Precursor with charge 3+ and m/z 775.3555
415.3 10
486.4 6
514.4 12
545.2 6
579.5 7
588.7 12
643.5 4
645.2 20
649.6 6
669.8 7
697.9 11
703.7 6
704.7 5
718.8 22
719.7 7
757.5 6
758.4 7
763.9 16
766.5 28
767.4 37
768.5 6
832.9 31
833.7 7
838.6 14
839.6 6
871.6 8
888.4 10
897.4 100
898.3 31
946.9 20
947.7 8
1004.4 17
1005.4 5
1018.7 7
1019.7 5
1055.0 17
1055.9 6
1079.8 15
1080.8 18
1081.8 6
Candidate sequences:
* ESTDVEDLFISHIAGMDAM[Oxidation]AR (0.70)
* ESTDVEDLFISHIAGM[Oxidation]DAMAR (0.30)
Observed mass: 2323.045 Da
Ion assignments (top candidate): b4-H2O 415.3; b5-H2O 514.4; y10^2 545.2; y11^2 588.7; b6-H2O 643.5; y12^2 645.2; y13^2 718.8; y7 767.4; y7 M+1 768.5; y15^2 832.9; y8 838.6; y8 M+1 839.6; b8-H2O 871.6; y16-H2O^2 888.4; y16^2 897.4; y17^2 946.9; y18^2 1004.4; b9-H2O 1018.7; b9-H2O M+1 1019.7; y19^2 1055.0

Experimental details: The analysed material came from Selaginella moellendorffii. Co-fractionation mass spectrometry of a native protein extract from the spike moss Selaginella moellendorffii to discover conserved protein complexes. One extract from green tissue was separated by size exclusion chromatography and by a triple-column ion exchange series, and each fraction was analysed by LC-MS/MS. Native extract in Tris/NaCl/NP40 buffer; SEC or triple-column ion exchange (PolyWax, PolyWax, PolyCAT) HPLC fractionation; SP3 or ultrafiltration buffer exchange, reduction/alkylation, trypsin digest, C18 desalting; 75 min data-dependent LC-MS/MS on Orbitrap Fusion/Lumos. Sample details: run type: fraction series; material: green tissue; extract: native protein extract, size exclusion chromatography; fraction: SEC fraction 20. Enzymatic digestion was performed using trypsin. The peptides were measured on Orbitrap Fusion Lumos. Low-resolution MS/MS; allow 0.5 m/z on fragment masses.